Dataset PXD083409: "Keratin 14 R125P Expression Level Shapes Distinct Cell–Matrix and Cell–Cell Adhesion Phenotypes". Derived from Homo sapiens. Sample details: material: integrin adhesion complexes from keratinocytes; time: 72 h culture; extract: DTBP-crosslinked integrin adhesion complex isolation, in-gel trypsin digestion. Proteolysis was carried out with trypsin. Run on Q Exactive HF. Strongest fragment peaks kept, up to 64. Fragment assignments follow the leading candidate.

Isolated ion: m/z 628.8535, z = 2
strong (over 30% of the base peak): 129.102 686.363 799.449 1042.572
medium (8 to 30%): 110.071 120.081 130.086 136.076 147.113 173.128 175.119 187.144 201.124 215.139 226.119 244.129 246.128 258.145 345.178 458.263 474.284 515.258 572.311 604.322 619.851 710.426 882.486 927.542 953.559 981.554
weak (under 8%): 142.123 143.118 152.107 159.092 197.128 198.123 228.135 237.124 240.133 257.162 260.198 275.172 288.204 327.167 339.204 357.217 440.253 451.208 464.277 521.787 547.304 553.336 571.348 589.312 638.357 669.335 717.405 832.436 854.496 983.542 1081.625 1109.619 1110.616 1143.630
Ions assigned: 686.363 (y5), 799.449 (y6), 1042.572 (y8), 175.119 (y1), 244.129 (int N(deam)K), 474.284 (y3), 187.144 (a2), 927.542 (y7), 572.311 (y9++), 345.178 (int TN(deam)K), 458.263 (b4), 215.139 (b2), 619.851 (parent-H2O++), 571.348 (b5), 197.128 (b2-H2O), 521.787 (y8++), 1143.630 (y9), 357.217 (int N(deam)KL), 464.277 (y7++), 589.312 (y4), 440.253 (b4-H2O), 159.092 (imm W), 553.336 (b5-H2O), 327.167 (int TN(deam)K-H2O), 669.335 (y5-NH3)
Proposed sequence: LTN(deam)KLPDLWR
Certainty: 0.99
Modified residues: deamidation on N3 | Monoisotopic mass: 1255.6925 Da | Precursor mass error: -0.0 ppm | Intensity explained: 51% | Source protein: Laminin subunit alpha-3 (LAMA3, Q16787) | Residues: 2342-2351 | Observed mass: 1255.692 Da | Order not shown by the fragments: L8-W9